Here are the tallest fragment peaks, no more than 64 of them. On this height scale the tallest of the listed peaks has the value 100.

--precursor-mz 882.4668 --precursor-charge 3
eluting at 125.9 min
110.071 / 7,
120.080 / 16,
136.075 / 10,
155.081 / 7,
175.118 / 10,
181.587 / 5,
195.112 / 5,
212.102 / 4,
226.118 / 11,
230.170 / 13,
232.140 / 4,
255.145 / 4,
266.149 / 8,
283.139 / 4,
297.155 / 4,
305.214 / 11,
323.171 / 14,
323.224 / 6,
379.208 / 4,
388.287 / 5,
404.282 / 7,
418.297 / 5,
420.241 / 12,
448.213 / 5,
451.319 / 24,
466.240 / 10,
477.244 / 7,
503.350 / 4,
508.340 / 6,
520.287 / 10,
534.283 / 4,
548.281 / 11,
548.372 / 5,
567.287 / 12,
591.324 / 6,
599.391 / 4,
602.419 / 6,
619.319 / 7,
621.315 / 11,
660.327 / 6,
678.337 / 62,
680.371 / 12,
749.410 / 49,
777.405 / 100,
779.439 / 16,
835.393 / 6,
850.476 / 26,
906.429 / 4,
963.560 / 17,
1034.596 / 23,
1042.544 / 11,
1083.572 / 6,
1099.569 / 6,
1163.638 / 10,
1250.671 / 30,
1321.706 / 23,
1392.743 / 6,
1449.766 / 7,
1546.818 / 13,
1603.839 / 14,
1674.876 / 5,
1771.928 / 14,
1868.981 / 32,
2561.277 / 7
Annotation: 175.118 is y1, 232.140 is y2, 379.208 is y3, 466.240 is y4, 567.287 is y5, 680.371 is y6, 779.439 is y7, 850.476 is y8, 963.560 is y9, 1034.596 is y10, 1163.638 is y11, 1250.671 is y12, 1321.706 is y13, 1392.743 is y14, 1449.766 is y15, 1546.818 is y16, 1603.839 is y17, 1674.876 is y18, 1771.928 is y19, 1868.981 is y20, 420.241 is b1, 534.283 is b3, 621.315 is b4, 678.337 is b5, 777.405 is b6, 1042.544 is b9, 1099.569 is b10, 660.327 is b5-H2O, 749.410 is a6, 155.081 is internal-GP, 195.112 is internal-PP, 212.102 is internal-GPG, 226.118 is internal-PAG, 266.149 is internal-PPA, 283.139 is internal-AGPG, 297.155 is internal-PGAA, 323.171 is internal-PPAG, 477.244 is internal-PPAGPG, 120.080 is imm F, 305.214 is cleaved tag
Ranking: {"[+304.2071]-DGGSGVPPAGPGAASEALAVLTSFGR": "99%"}
Modified residues: a TMTpro tag on the N-terminus; Elemental formula: C109[13C]7H186N30[15N]2O38; Explained intensity: 79%; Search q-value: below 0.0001; Protein's organism: Mus musculus

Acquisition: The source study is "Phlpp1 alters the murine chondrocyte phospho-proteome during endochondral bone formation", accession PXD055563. Sample: Mus musculus. Protease: trypsin. These spectra were measured on Orbitrap Fusion Lumos.